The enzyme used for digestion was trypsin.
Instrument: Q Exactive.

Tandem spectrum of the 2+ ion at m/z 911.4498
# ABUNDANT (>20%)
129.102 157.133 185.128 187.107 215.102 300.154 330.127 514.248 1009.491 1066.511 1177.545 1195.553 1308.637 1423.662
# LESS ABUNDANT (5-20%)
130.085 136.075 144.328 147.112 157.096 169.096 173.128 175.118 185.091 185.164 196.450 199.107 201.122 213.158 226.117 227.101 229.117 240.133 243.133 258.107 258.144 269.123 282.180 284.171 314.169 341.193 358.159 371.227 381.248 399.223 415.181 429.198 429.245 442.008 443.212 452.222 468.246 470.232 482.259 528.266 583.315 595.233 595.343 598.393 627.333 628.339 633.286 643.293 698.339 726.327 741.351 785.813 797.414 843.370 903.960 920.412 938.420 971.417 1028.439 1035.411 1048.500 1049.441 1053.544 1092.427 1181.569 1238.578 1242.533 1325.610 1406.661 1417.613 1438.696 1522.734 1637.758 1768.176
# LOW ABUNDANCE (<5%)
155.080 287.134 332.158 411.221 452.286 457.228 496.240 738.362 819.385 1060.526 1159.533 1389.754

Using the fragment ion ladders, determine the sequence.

For precursor m/z 911.4498 and charge 2+: neutral mass 1820.885 Da.

Here is the y series, read from the C-terminus and starting from water plus a proton (19.018):
y1 147.112: +128.094 = K
y2 284.171: +137.059 = H
y3 341.193: +57.022 = G
y4 470.232: +129.039 = E
y5 583.315: +113.083 = L/I
y6 698.339: +115.024 = D
y7 797.414: +99.075 = V
y9 1009.491: +212.077 = perhaps D + P (order unknown)
y10 1066.511: +57.020 = G
y11 1195.553: +129.042 = E
y12 1308.637: +113.084 = L/I
y13 1423.662: +115.025 = D
y14 1522.734: +99.072 = V
y15 1637.758: +115.024 = D
Interval from the last y ion to the full peptide (MH+): 184.13 = perhaps A + L/I (order unknown)

For the b series, read from the N-terminus and start from a proton (1.007):
b2 185.128: +184.121 = perhaps A + L/I (order unknown)
b3 300.154: +115.026 = D
b4 399.223: +99.069 = V
b5 514.248: +115.025 = D
b6 627.333: +113.085 = L/I

These singly charged ions give only part of the sequence: {184.121}DVDLEG{212.077}VDLEGHK. Leu and Ile weigh the same, so both are written L.

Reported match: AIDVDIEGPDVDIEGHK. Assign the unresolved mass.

- AI: calculated 184.121, observed 184.121
- PD: calculated 212.080, observed 212.077
The peptide's calculated mass is 1820.879 Da.

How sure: 0.99
Fragment matches:
147.112 y1
284.171 y2
341.193 y3
470.232 y4
583.315 y5
698.339 y6
797.414 y7
1009.491 y9
1066.511 y10
1195.553 y11
1308.637 y12
1423.662 y13
1522.734 y14
1637.758 y15
819.385 y15²⁺
185.128 b2
300.154 b3
399.223 b4
514.248 b5
627.333 b6
129.102 y1-H2O
130.085 y1-NH3
452.222 y4-H2O
1048.500 y10-H2O
1177.545 y11-H2O
496.240 b5-H2O
738.362 b7-H2O
157.133 a2
371.227 a4
155.080 int(GP)
187.107 int(DV-CO)
201.122 int(ID-CO)
215.102 int(DV)
229.117 int(ID)
243.133 int(IE)
330.127 int(DVD)
358.159 int(DIE)
415.181 int(DIEG)
443.212 int(IDVD)
457.228 int(VDIE)